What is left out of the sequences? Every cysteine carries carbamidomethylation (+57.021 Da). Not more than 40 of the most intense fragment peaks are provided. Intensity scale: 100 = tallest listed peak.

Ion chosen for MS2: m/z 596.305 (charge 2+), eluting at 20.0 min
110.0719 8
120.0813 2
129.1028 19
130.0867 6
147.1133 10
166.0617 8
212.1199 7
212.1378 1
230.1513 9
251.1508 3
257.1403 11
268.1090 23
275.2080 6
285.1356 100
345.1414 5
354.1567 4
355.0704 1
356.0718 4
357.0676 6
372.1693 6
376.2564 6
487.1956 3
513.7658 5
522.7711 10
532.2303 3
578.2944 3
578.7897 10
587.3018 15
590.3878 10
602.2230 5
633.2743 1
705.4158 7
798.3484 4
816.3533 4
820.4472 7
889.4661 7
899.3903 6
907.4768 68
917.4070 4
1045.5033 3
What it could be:
1. FHSDDTITKK (0.99)
Calculated monoisotopic mass: 1190.5932 Da; Protein: Bone morphogenetic protein 1 (BMP1, P13497); Taxon: Homo sapiens; Neutral mass: 1190.595 Da; Order not shown by the fragments: T6-I7
Peak labels: imm H (110.0719) | imm F (120.0813) | y(1)-H2O (129.1028) | y(1)-NH3 (130.0867) | y(1) (147.1133) | internal TK (230.1513) | a(2) (257.1403) | y(2) (275.2080) | b(2) (285.1356) | b(3)-H2O (354.1567) | b(3) (372.1693) | y(3) (376.2564) | b(4) (487.1956) | y(9)-H2O^2+ (513.7658) | y(9)^2+ (522.7711) | p-H2O^2+ (587.3018) | y(5) (590.3878) | b(5) (602.2230) | y(6) (705.4158) | b(7)-H2O (798.3484) | b(7) (816.3533) | y(7) (820.4472) | y(8)-H2O (889.4661) | b(8)-H2O (899.3903) | y(8) (907.4768) | b(8) (917.4070) | b(9) (1045.5033)

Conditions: The origin of the sample is Homo sapiens. The protein sample was treated with trypsin for digestion. Precursor fragmentation: HCD.